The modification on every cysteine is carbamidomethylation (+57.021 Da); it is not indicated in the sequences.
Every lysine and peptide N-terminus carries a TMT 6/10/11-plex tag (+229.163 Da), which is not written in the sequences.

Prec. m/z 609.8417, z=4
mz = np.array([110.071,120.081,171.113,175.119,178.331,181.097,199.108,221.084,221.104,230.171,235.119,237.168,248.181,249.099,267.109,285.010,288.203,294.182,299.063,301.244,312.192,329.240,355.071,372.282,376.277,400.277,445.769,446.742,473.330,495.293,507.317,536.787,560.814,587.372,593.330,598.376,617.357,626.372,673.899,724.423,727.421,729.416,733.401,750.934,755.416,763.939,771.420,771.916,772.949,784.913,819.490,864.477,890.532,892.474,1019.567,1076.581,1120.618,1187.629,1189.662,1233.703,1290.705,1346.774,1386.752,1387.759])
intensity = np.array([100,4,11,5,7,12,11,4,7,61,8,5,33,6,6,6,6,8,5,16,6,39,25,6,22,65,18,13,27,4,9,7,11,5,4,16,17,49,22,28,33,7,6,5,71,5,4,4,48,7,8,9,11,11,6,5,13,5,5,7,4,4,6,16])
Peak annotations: none
Sequences that fit: no reliable match

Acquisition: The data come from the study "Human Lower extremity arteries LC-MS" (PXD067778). This one is from Homo sapiens. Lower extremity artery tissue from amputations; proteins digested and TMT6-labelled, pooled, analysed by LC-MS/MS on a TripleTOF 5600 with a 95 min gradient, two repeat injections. Conditions of this sample: material: lower extremity artery. Proteolytic enzyme: trypsin. Mass spectrometer: TripleTOF 5600. Fragmentation method: HCD.